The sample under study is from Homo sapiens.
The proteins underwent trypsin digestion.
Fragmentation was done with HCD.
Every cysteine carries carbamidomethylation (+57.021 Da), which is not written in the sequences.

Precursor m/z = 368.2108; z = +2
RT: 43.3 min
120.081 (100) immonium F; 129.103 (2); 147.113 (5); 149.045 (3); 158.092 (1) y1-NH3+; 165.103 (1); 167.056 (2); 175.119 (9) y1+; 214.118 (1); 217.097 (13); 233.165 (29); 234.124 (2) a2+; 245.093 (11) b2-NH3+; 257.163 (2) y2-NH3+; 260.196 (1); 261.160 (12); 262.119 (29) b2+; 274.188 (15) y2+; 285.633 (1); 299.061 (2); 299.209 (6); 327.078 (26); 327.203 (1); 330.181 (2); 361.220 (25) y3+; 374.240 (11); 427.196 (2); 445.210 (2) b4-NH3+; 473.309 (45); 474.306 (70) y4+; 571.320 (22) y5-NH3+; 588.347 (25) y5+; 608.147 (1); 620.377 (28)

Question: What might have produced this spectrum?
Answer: FNLSVR
Est. probability: 0.99

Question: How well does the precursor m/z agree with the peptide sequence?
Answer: Calc. m/z 368.2110, error -0.6 ppm.